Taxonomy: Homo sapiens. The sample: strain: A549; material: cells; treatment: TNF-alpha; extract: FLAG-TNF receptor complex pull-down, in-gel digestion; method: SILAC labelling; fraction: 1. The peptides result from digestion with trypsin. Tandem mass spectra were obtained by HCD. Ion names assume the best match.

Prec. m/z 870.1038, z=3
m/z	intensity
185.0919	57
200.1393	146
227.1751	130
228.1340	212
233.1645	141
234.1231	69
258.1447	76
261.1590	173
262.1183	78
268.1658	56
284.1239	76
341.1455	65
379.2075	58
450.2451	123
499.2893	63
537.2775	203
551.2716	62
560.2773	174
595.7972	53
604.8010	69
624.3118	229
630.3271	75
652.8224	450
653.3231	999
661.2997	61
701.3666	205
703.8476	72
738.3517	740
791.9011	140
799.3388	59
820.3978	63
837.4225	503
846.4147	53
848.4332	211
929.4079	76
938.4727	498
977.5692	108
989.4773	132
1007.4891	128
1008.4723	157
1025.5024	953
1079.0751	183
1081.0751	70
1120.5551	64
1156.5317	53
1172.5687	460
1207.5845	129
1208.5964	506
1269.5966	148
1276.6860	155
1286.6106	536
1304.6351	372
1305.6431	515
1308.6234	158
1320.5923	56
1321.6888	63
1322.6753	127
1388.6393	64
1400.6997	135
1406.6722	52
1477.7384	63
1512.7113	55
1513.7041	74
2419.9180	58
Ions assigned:
y3 379.2075
y4 450.2451
y5 537.2775
y6 624.3118
y7 738.3517
y8 837.4225
y9 938.4727
y10 1025.5024
y11 1172.5687
y12 1286.6106
y19(2+) 989.4773
b2 258.1447
b5 499.2893
b6 630.3271
b7 701.3666
b8 848.4332
b12 1208.5964
b12(2+) 604.8010
b13 1321.6888
b15(2+) 791.9011
y8-NH3 820.3978
y10-H2O 1007.4891
y10-NH3 1008.4723
y12-NH3 1269.5966
b11-H2O(2+) 560.2773
b12-H2O(2+) 595.7972
internal IN-CO 200.1393
internal IN 228.1340
internal NF-CO 234.1231
internal NF 262.1183
Suggested sequence: KELGAMAFSTTAINFSTVNSSAGFR selected as M+1
Conf.: fairly high
PTMs: none
Formula: C114H179N31O37S
Bond coverage: 16 of 24
Source protein: Girdin (CCDC88A, Q3V6T2)
Location: 1525-1549
Measured neutral mass: 2607.290 Da (M+1 peak)